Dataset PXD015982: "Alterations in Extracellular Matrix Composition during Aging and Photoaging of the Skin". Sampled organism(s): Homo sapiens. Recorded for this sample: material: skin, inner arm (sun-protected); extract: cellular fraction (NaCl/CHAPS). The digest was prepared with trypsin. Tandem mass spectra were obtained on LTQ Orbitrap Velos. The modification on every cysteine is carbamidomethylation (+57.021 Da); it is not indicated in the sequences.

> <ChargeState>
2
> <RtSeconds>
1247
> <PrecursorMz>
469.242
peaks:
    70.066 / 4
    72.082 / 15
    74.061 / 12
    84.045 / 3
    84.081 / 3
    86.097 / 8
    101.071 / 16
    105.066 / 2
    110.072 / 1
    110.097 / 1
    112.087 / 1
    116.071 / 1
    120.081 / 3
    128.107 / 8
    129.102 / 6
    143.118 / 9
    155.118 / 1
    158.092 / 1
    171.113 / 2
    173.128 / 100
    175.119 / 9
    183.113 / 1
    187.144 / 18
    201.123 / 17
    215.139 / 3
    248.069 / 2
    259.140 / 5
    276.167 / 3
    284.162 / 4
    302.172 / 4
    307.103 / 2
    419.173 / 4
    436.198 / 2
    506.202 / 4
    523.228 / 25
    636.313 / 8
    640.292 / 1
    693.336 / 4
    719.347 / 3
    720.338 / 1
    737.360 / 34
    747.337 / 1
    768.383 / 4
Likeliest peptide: TVTP[Oxidation]AYNR (30%) / another sequence or form (70%)
Identified fragments: 175.12 is y1, 636.31 is y5, 737.36 is y6, 201.12 is b2, 302.17 is b3, 158.09 is y1-NH3, 719.35 is y6-H2O, 720.34 is y6-NH3, 183.11 is b2-H2O, 284.16 is b3-H2O, 74.06 is a1, 173.13 is a2, 70.07 is immonium P, 72.08 is immonium V, 112.09 is immonium R-NH3